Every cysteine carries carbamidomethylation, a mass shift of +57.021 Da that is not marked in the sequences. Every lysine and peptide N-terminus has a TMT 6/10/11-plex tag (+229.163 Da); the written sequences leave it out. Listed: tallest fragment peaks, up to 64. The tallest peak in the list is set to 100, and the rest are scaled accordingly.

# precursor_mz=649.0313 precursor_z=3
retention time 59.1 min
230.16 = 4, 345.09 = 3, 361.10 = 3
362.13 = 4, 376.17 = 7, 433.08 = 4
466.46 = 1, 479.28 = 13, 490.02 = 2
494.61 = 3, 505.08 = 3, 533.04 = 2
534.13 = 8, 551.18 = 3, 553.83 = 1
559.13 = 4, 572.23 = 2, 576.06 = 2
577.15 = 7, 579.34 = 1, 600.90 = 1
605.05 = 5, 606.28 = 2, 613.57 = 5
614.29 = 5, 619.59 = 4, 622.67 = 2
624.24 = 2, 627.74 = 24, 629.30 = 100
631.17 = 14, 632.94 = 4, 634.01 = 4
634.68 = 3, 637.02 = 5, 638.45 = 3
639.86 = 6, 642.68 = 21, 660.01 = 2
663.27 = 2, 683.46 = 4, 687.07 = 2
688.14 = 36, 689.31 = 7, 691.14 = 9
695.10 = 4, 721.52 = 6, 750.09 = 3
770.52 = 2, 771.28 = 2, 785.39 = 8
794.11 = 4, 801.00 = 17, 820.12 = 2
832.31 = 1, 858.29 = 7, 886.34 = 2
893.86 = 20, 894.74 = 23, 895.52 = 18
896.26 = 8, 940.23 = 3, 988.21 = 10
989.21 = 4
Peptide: DTLELRPAEWEK - 99%
Molecular formula: C82[13C]8H143N19[15N]2O26
Monoisotopic mass: 1944.0722 Da
Precursor error: -0.1 ppm
Intensity explained: 50%
Bonds covered: 8 of 11
Labelled peaks:
505.08 y2
691.14 y3
820.12 y4
988.21 y6
629.30 y8^2+
801.00 y11^2+
534.13 y11^3+
345.09 b1
559.13 b3
688.14 b4
479.28 b6^2+
627.74 b9^2+
785.39 b11^2+
689.31 b4 iso1
989.21 y6 iso1

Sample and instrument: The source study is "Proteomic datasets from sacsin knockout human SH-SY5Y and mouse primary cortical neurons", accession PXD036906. Sample: Mus musculus. The proteins had been digested by trypsin. Fragmented by CID. MS2 resolution: low (0.5 m/z tolerance).